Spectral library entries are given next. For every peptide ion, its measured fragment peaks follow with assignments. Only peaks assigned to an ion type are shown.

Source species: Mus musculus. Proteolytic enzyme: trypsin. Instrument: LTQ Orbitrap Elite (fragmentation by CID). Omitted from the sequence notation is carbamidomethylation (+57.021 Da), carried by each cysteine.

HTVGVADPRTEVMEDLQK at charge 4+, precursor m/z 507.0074
1. mass_to_charge 187.071; intensity 95; annotation internal AD
2. mass_to_charge 261.090; intensity 15; annotation internal ME
3. mass_to_charge 283.158; intensity 113; annotation b6++
4. mass_to_charge 307.660; intensity 22; annotation y5-H2O++
5. mass_to_charge 316.665; intensity 30; annotation y5++
6. mass_to_charge 340.671; intensity 67; annotation b7++
7. mass_to_charge 382.186; intensity 233; annotation y6++
8. mass_to_charge 388.255; intensity 21; annotation y3
9. mass_to_charge 388.529; intensity 29; annotation b11+++
10. mass_to_charge 395.204; intensity 81; annotation b4
11. mass_to_charge 421.554; intensity 97; annotation b12+++
12. mass_to_charge 431.721; intensity 45; annotation y7++
13. mass_to_charge 449.231; intensity 177; annotation y11+++
14. mass_to_charge 465.234; intensity 120; annotation b13+++
15. mass_to_charge 476.260; intensity 23; annotation b5-H2O
16. mass_to_charge 484.248; intensity 16; annotation internal PRTE
17. mass_to_charge 486.254; intensity 15; annotation y4-NH3
18. mass_to_charge 487.574; intensity 65; annotation y12+++
19. mass_to_charge 494.271; intensity 442; annotation b5
20. mass_to_charge 503.283; intensity 90; annotation y4
21. mass_to_charge 511.252; intensity 144; annotation y13+++
22. mass_to_charge 546.592; intensity 14; annotation b15+++
23. mass_to_charge 565.308; intensity 67; annotation b6
24. mass_to_charge 582.293; intensity 346; annotation b11++
25. mass_to_charge 584.286; intensity 75; annotation b16+++
26. mass_to_charge 615.302; intensity 20; annotation y5-NH3
27. mass_to_charge 626.972; intensity 39; annotation b17+++
28. mass_to_charge 627.305; intensity 51; annotation b17+++ isotope
29. mass_to_charge 631.827; intensity 781; annotation b12++
30. mass_to_charge 632.327; intensity 1000; annotation y5
31. mass_to_charge 664.335; intensity 25; annotation y11-H2O++
32. mass_to_charge 673.342; intensity 487; annotation y11++
33. mass_to_charge 680.336; intensity 121; annotation b7
34. mass_to_charge 697.347; intensity 110; annotation b13++
35. mass_to_charge 722.346; intensity 28; annotation y12-NH3++
36. mass_to_charge 730.855; intensity 223; annotation y12++
37. mass_to_charge 757.862; intensity 16; annotation y13-NH3++
38. mass_to_charge 763.363; intensity 240; annotation y6
39. mass_to_charge 766.374; intensity 124; annotation y13++
40. mass_to_charge 819.378; intensity 32; annotation b15++
Match probability: 99%

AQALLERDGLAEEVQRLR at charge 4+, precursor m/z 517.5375
1. mass_to_charge 183.076; intensity 44; annotation b2-NH3
2. mass_to_charge 200.103; intensity 91; annotation b2
3. mass_to_charge 271.140; intensity 47; annotation b3
4. mass_to_charge 384.223; intensity 17; annotation b4
5. mass_to_charge 481.268; intensity 14; annotation y12+++
6. mass_to_charge 497.310; intensity 10; annotation b5
7. mass_to_charge 499.780; intensity 13; annotation y17++++
8. mass_to_charge 500.030; intensity 15; annotation y17++++ isotope
9. mass_to_charge 500.280; intensity 14; annotation y17++++ 2nd isotope
10. mass_to_charge 500.780; intensity 36; annotation y8++
11. mass_to_charge 524.281; intensity 47; annotation y13+++
12. mass_to_charge 534.297; intensity 13; annotation b10++
13. mass_to_charge 561.976; intensity 100; annotation y14+++
14. mass_to_charge 562.310; intensity 114; annotation y14+++ isotope
15. mass_to_charge 585.832; intensity 14; annotation y10++
16. mass_to_charge 599.671; intensity 182; annotation y15+++
17. mass_to_charge 623.351; intensity 1000; annotation y16+++
18. mass_to_charge 643.345; intensity 16; annotation y11++
19. mass_to_charge 666.036; intensity 13; annotation y17+++
20. mass_to_charge 666.370; intensity 23; annotation y17+++ isotope
Match probability: 99%